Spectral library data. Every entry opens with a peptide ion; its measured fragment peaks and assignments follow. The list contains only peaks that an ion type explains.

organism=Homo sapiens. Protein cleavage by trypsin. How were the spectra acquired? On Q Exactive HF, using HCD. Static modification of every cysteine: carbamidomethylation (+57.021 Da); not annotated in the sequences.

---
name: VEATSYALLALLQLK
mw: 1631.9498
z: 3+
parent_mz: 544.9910
peaks:
- {mz: 129.102, intensity: 121, ann: "y1-H2O"}
- {mz: 130.086, intensity: 65, ann: "y1-NH3"}
- {mz: 136.075, intensity: 216, ann: "Y immonium"}
- {mz: 147.113, intensity: 134, ann: "y1"}
- {mz: 157.133, intensity: 208, ann: "AL-CO internal"}
- {mz: 185.128, intensity: 315, ann: "AL internal"}
- {mz: 199.180, intensity: 153, ann: "LL-CO internal"}
- {mz: 201.123, intensity: 258, ann: "a2"}
- {mz: 214.155, intensity: 58, ann: "LQ-CO internal"}
- {mz: 223.107, intensity: 34, ann: "SY-CO internal"}
- {mz: 227.175, intensity: 92, ann: "LL internal"}
- {mz: 229.118, intensity: 194, ann: "b2"}
- {mz: 242.150, intensity: 341, ann: "LQ internal"}
- {mz: 251.102, intensity: 34, ann: "SY internal"}
- {mz: 260.197, intensity: 271, ann: "y2"}
- {mz: 298.212, intensity: 245, ann: "ALL internal"}
- {mz: 300.155, intensity: 83, ann: "b3"}
- {mz: 304.130, intensity: 59, ann: "SYA-H2O internal"}
- {mz: 322.140, intensity: 115, ann: "SYA internal"}
- {mz: 352.147, intensity: 27, ann: "TSY internal"}
- {mz: 355.234, intensity: 252, ann: "LLQ internal"}
- {mz: 370.244, intensity: 218, ann: "y3-H2O"}
- {mz: 371.229, intensity: 256, ann: "y3-NH3"}
- {mz: 388.254, intensity: 222, ann: "y3"}
- {mz: 411.297, intensity: 121, ann: "LLAL internal"}
- {mz: 423.187, intensity: 34, ann: "ATSY internal"}
- {mz: 426.271, intensity: 160, ann: "ALLQ internal"}
- {mz: 470.221, intensity: 64, ann: "b5-H2O"}
- {mz: 501.339, intensity: 511, ann: "y4"}
- {mz: 614.423, intensity: 561, ann: "y5"}
- {mz: 633.288, intensity: 104, ann: "b6-H2O"}
- {mz: 651.297, intensity: 73, ann: "b6"}
- {mz: 685.461, intensity: 1000, ann: "y6"}
- {mz: 704.327, intensity: 166, ann: "b7-H2O"}
- {mz: 722.333, intensity: 166, ann: "b7"}
- {mz: 798.544, intensity: 467, ann: "y7"}
- {mz: 817.409, intensity: 70, ann: "b8-H2O"}
- {mz: 835.419, intensity: 86, ann: "b8"}
- {mz: 911.624, intensity: 101, ann: "y8"}
ID confidence: confident, 99%

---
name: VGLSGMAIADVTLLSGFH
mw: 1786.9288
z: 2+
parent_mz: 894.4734
peaks:
- {mz: 156.077, intensity: 695, ann: "y1"}
- {mz: 157.096, intensity: 135, ann: "b2"}
- {mz: 173.128, intensity: 123, ann: "LS-CO internal"}
- {mz: 201.123, intensity: 217, ann: "LS internal"}
- {mz: 227.175, intensity: 169, ann: "LL internal"}
- {mz: 240.134, intensity: 113, ann: "GLS-H2O internal"}
- {mz: 258.146, intensity: 261, ann: "GLS internal"}
- {mz: 270.181, intensity: 156, ann: "b3"}
- {mz: 276.103, intensity: 236, ann: "SGM internal"}
- {mz: 303.144, intensity: 195, ann: "y2"}
- {mz: 347.139, intensity: 236, ann: "SGMA internal"}
- {mz: 360.166, intensity: 373, ann: "y3"}
- {mz: 447.197, intensity: 1000, ann: "y4"}
- {mz: 545.272, intensity: 134, ann: "b6"}
- {mz: 560.284, intensity: 457, ann: "y5"}
- {mz: 598.300, intensity: 231, ann: "b7-H2O"}
- {mz: 616.312, intensity: 194, ann: "b7"}
- {mz: 673.369, intensity: 227, ann: "y6"}
- {mz: 774.414, intensity: 453, ann: "y7"}
- {mz: 873.486, intensity: 247, ann: "y8"}
- {mz: 988.518, intensity: 440, ann: "y9"}
- {mz: 1059.546, intensity: 918, ann: "y10"}
- {mz: 1172.633, intensity: 518, ann: "y11"}
- {mz: 1243.665, intensity: 505, ann: "y12"}
- {mz: 1431.717, intensity: 157, ann: "y14"}
ID confidence: confident, 99%